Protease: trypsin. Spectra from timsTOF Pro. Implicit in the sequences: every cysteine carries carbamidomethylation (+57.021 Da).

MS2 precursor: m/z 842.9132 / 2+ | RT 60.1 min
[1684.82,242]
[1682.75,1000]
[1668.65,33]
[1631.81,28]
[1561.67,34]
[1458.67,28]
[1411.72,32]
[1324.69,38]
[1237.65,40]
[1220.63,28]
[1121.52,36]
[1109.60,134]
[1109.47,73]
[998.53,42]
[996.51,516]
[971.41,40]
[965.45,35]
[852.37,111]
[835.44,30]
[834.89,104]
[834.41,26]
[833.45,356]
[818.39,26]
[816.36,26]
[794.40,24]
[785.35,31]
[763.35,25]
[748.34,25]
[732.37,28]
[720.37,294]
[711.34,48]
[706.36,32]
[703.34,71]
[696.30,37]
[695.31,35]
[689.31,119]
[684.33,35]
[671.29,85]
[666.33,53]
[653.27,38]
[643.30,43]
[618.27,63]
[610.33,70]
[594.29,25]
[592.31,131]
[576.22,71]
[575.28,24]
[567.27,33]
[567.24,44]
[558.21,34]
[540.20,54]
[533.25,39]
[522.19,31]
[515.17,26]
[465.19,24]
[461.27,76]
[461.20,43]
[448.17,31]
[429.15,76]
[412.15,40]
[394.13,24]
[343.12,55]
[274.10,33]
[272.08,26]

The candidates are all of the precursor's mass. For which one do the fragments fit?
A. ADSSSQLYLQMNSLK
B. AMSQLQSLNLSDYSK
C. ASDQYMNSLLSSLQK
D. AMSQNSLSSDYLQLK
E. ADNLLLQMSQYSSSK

A

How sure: very high
Ion assignments: 461.27 is y4 | 592.31 is y5 +M | 720.37 is y6 +Q | 833.45 is y7 +L | 996.51 is y8 +Y | 1109.60 is y9 +L | 1237.65 is y10 +Q | 1324.69 is y11 +S | 1411.72 is y12 +S | 706.36 is y12²⁺ | 274.10 is b3 +ADS | 448.17 is b5 +SS | 576.22 is b6 +Q | 689.31 is b7 +L | 852.37 is b8 +Y | 965.45 is b9 +L | 575.28 is y5-NH3 | 703.34 is y6-NH3 | 1220.63 is y10-NH3 | 610.33 is y10-H2O²⁺ | 343.12 is b4-H2O | 558.21 is b6-H2O | 671.29 is b7-H2O | 1684.82 is parent